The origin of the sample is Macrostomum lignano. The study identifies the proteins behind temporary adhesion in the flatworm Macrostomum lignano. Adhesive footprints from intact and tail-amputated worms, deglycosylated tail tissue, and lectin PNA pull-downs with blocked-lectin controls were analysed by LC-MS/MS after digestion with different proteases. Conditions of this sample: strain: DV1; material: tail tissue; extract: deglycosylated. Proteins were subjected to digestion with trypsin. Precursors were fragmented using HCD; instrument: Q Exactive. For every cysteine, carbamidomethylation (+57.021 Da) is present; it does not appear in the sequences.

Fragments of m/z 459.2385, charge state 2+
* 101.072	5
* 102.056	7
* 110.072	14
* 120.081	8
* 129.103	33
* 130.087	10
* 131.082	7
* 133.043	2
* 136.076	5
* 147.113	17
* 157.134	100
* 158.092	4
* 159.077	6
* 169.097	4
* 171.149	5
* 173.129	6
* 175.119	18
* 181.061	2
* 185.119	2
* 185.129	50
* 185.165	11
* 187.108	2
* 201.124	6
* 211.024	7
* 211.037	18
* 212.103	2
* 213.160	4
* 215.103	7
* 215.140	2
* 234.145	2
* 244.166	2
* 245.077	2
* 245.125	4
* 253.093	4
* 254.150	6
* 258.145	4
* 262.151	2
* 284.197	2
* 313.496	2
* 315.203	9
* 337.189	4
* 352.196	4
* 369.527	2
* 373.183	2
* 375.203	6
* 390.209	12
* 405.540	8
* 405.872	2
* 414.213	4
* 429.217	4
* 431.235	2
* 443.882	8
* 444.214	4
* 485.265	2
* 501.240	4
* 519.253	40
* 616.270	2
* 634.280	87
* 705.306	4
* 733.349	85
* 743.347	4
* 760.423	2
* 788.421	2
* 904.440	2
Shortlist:
- ALVDEQSR - near certain, 99%
Mods: none; Molecular formula: C37H64N12O15; Theoretical neutral mass: 916.4614 Da; Backbone bonds with an ion: 6 of 7; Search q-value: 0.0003; Measured neutral mass: 916.462 Da
Annotation: [(101.07, "imm(Q)"), (102.06, "imm(E)"), (157.13, "a2"), (158.09, "y1-NH3"), (175.12, "y1"), (185.13, "b2"), (185.17, "internal LV-CO"), (187.11, "internal VD-CO"), (213.16, "internal LV"), (215.10, "internal VD"), (245.08, "internal DE"), (245.13, "y2-NH3"), (262.15, "y2"), (284.20, "b3"), (373.18, "y3-NH3"), (390.21, "y3"), (501.24, "y4-H2O"), (519.25, "y4"), (616.27, "y5-H2O"), (634.28, "y5"), (733.35, "y6")]